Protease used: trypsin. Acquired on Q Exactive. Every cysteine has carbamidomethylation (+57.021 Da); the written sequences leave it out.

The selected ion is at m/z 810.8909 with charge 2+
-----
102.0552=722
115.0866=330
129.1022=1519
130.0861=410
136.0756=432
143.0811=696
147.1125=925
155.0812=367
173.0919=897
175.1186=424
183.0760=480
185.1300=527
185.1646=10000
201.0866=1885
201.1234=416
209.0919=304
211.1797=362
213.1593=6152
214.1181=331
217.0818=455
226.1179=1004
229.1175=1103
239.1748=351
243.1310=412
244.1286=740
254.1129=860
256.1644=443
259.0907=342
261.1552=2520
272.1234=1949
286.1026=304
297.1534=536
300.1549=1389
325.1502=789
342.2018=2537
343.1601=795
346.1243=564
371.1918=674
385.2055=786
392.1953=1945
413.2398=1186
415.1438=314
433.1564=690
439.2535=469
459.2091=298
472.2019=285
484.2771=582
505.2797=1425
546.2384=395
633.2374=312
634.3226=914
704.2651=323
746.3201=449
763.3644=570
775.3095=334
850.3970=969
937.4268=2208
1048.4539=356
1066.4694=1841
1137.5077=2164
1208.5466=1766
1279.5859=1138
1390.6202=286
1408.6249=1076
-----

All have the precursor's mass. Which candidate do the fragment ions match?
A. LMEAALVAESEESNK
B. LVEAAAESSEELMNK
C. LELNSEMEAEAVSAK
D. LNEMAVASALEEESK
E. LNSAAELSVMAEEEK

Answer: B (LVEAAAESSEELMNK).

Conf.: 0.99
Fragment annotation: 102.0552 -> imm. E, 115.0866 -> internal AA-CO, 129.1022 -> y_1-H2O, 130.0861 -> y_1-NH3, 143.0811 -> internal AA, 147.1125 -> y_1, 173.0919 -> internal EA-CO, 183.0760 -> internal EA-H2O, 185.1646 -> a_2, 201.0866 -> internal EA, 201.1234 -> internal VE-CO, 213.1593 -> b_2, 214.1181 -> internal AAA, 217.0818 -> internal ES, 229.1175 -> internal VE, 244.1286 -> y_2-NH3, 254.1129 -> internal EAA-H2O, 259.0907 -> internal EE, 261.1552 -> y_2, 272.1234 -> internal EAA, 300.1549 -> internal VEA, 342.2018 -> b_3, 343.1601 -> internal EAAA, 346.1243 -> internal SEE, 371.1918 -> internal VEAA, 392.1953 -> y_3, 413.2398 -> b_4, 433.1564 -> internal ESSE, 459.2091 -> internal SEEL, 484.2771 -> b_5, 505.2797 -> y_4, 634.3226 -> y_5, 763.3644 -> y_6, 850.3970 -> y_7, 937.4268 -> y_8, 1048.4539 -> y_9-H2O, 1066.4694 -> y_9, 1137.5077 -> y_10, 1208.5466 -> y_11, 1279.5859 -> y_12, 1390.6202 -> y_13-H2O, 1408.6249 -> y_13